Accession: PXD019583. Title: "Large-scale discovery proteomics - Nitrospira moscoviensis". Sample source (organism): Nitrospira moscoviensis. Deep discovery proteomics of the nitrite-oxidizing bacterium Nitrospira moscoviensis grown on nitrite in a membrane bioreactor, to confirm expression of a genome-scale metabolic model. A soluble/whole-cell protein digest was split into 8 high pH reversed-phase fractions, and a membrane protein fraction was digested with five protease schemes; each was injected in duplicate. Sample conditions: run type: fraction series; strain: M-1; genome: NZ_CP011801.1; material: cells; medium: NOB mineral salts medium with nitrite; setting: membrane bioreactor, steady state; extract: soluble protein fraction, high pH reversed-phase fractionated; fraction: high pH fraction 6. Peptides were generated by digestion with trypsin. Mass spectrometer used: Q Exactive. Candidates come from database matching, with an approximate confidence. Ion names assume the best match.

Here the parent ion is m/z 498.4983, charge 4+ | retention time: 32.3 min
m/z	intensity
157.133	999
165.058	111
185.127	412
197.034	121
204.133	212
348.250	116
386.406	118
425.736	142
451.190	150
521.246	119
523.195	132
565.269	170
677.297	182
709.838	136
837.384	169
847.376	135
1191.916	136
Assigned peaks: y2+ +GK 204.13, y5+ +YYM(ox) 677.30, y7++ +SH 451.19, y14++ 847.38, y14+++ 565.27, b2+ +AL 185.13, y7-CH4SO+ 837.38, a2+ 157.13
Putative IDs: {"ALLANNKDHLSHYYM(ox)GK": 0.90}
Mods: oxidation on M15; Monoisotopic mass: 1989.9731 Da; Matched intensity: 68%; Bond coverage: 5 of 16; Source protein: Peptidase M48 domain-containing protein (NITMOv2_1069, A0A0K2G986); Protein's organism: Nitrospira moscoviensis; Neutral mass: 1989.964 Da; Residues the ladder does not order: A1-L2, A4-L10, S11-H12, Y13-M15, G16-K17